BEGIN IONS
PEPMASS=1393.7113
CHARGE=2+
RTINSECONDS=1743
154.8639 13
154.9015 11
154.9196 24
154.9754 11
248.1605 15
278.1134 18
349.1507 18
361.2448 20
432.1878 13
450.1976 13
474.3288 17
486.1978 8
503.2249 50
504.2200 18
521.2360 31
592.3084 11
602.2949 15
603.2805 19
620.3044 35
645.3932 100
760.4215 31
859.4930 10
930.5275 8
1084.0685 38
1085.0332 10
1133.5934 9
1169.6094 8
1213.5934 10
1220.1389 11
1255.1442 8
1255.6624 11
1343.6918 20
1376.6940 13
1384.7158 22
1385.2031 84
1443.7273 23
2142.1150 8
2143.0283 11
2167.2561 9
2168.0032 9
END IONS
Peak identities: y2 at 248.1605, y3 at 361.2448, y4 at 474.3288, y6 at 645.3932, y7 at 760.4215, y8 at 859.4930, y9 at 930.5275, y13 at 1343.6918, y20^2 at 1084.0685, y21^2 at 1133.5934, y24^2 at 1255.1442, b2 at 278.1134, b3 at 349.1507, b4 at 450.1976, b5 at 521.2360, b6 at 620.3044, b13 at 1443.7273, b23^2 at 1213.5934, b4-H2O at 432.1878, b5-H2O at 503.2249, b6-H2O at 602.2949, b6-NH3 at 603.2805, a6 at 592.3084, p-NH3^2 at 1385.2031
Top candidate: NYATAVPIQDRVDNANNAVDGNLLTK
Estimated probability: 99%
Mods: none
Molecular formula: C118H192N36O42
Mass error: +3.1 ppm
Bond coverage: 13 of 25
Order not shown by the fragments: N1-Y2, P7-D13, N14-N17, G21-N22, T25-K26

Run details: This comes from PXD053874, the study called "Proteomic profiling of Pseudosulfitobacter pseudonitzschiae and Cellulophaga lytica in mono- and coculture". The study covers Cellulophaga lytica and Pseudosulfitobacter pseudonitzschiae. Cleaved with trypsin. Measured on Orbitrap Exploris 480 (HCD).